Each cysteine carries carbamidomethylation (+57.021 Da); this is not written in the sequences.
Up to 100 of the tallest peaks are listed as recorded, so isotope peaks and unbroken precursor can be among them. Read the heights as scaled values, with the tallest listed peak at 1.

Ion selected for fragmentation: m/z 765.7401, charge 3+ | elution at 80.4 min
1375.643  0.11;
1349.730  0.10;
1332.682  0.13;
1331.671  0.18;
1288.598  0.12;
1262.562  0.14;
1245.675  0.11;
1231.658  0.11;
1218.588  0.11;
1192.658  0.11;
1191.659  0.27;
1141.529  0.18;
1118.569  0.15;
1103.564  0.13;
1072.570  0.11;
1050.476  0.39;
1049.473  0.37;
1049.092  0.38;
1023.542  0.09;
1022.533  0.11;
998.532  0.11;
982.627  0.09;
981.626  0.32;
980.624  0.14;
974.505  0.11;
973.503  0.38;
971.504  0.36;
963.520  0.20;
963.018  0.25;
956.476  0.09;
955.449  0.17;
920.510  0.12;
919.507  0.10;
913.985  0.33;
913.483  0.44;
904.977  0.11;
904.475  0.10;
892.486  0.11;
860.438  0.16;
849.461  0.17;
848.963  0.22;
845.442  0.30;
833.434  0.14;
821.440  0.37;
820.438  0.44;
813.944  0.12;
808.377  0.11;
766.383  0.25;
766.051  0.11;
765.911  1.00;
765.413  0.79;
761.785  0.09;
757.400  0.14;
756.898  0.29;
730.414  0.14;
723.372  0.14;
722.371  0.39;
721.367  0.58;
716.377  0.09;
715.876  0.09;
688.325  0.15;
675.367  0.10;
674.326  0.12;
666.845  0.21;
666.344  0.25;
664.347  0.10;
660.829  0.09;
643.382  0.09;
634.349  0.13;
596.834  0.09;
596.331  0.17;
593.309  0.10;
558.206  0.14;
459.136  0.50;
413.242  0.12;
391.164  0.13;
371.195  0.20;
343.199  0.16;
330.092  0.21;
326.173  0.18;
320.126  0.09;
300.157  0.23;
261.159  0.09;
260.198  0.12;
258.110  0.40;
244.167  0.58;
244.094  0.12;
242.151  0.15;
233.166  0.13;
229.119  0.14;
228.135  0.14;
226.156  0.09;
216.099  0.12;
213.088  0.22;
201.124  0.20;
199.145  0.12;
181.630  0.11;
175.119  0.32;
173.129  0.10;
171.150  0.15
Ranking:
1. AADLVEALYGTPHNNQDIILK | 99%
Modified residues: none; Elemental formula: C102H163N27O33; Mass error: +3.4 ppm; Share of listed intensity explained: 22%; Bonds covered: 8 of 20; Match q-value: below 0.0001; Measured neutral mass: 2294.198 Da
Identified fragments:
260.20 → y2
1191.66 → y10
596.33 → y10++
1349.73 → y12
675.37 → y12++
756.90 → y13++
848.96 → y15++
913.48 → y16++
963.02 → y17++
258.11 → b3
371.20 → b4
904.48 → y16-H2O++
343.20 → a4
300.16 → ADL internal
413.24 → LVEA internal
596.83 → y10++ 13C
757.40 → y13++ 13C
849.46 → y15++ 13C
904.98 → y16-H2O++ 13C
913.99 → y16++ 13C
963.52 → y17++ 13C
1192.66 → y10 13C

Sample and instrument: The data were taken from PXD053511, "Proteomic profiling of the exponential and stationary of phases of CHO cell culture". The sample was prepared from Cricetulus griseus. The sample: strain: CHO-K1GS (non-antibody producing); material: cell pellet; medium: CD FortiCHO with 4 mM L-glutamine; treatment: cycloheximide before harvest; dose: 100 µg/ml for 5 min; time: 96 h (exponential phase). Protein digestion was performed with trypsin. MS/MS on Orbitrap Eclipse, fragmentation by HCD.